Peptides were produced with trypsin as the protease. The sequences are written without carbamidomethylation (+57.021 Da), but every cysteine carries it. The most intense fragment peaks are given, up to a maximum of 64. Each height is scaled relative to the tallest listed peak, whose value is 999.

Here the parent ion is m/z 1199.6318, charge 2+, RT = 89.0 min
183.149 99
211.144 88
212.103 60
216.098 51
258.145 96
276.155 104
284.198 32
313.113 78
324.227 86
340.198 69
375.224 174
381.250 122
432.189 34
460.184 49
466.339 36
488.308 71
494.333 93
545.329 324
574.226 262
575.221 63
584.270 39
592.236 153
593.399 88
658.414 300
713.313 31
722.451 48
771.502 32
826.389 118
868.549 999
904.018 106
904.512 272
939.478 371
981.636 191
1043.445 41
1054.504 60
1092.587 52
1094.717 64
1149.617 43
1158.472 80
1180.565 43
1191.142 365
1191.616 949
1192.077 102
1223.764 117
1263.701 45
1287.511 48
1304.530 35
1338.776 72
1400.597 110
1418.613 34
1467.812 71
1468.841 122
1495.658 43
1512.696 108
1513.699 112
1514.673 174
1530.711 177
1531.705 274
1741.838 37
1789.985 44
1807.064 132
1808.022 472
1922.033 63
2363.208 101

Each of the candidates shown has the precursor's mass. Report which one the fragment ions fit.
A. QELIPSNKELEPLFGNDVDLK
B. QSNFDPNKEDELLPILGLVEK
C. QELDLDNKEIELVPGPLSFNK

B
Ion types: b and y; matched: 1 for A, 17 for B and 0 for C.

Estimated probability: 0.99
Peak annotations: 868.549 y8; 545.329 y5; 658.414 y6; 1531.705 b13 isotope; 574.226 b5-H2O; 981.636 y9; 1530.711 b13; 375.224 y3; 592.236 b5; 381.250 int(PILG); 1223.764 y11; 1513.699 b13-H2O isotope; 1400.597 b12-NH3; 1512.696 b13-H2O; 904.018 y16^2+; 276.155 y2; 183.149 int(LP-CO); 258.145 y2-H2O; 494.333 int(PILGL); 593.399 int(PILGLV); 211.144 int(LP); 324.227 int(LLP); 1158.472 b10-NH3; 313.113 b3-NH3; 1338.776 y12; 488.308 y4; 340.198 int(PNK); 1094.717 y10; 1922.033 y17; 212.103 int(PN); 216.098 b2; 460.184 b4-NH3; 1287.511 b11-NH3; 1789.985 y16-NH3; 1043.445 b9-NH3; 584.270 int(PNKED); 1304.530 b11; 284.198 int(ILG); 771.502 y7; 713.313 int(PNKEDE)